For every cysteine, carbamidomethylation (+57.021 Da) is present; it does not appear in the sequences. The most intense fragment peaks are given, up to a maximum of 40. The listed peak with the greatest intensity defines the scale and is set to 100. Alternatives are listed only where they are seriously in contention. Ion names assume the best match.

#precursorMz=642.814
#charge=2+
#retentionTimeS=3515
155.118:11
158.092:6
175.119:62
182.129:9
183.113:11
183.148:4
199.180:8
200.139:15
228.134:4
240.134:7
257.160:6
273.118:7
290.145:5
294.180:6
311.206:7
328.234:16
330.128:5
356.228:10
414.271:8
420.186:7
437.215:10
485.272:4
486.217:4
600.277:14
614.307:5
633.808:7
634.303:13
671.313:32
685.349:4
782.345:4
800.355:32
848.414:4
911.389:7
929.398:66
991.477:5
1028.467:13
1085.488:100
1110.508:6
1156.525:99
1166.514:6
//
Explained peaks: y_1 +R 175.119 | y_2 +D 290.145 | y_3 +F 437.215 | y_4 +Y 600.277 | y_5 +A 671.313 | y_6 +E 800.355 | y_7 +E 929.398 | y_8 +V 1028.467 | y_9 +G 1085.488 | y_10 +A 1156.525 | b_2 +KA 200.139 | b_3 +G 257.160 | b_4 +V 356.228 | b_5 +E 485.272 | b_6 +E 614.307 | b_7 +A 685.349 | b_8 +Y 848.414 | b_10 +FD 1110.508 | y_1-NH3 158.092 | y_2-NH3 273.118 | y_3-NH3 420.186 | y_6-H2O 782.345 | y_7-H2O 911.389 | b_2-H2O 182.129 | b_2-NH3 183.113 | b_3-NH3 240.134 | a_4 328.234 | parent-H2O 2+ 633.808 | parent-NH3 2+ 634.303 | int(AGV) 228.134 | int(EEA) 330.128
Assignment: KAGVEEAYFDR
Conf.: 99%
Monoisotopic mass: 1283.6146 Da
Matched intensity: 91%
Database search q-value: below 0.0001
Protein: Large ribosomal subunit protein uL18 (rplR, Q5LW42)
Location: 86-96

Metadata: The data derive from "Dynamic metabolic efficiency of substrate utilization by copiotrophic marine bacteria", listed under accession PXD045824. The study covers Alteromonas macleodii and Ruegeria pomeroyi DSS-3. The sample: strain: DSS-3; material: cells; medium: acetate. The digest was prepared with trypsin. The peptides were measured on Orbitrap Fusion.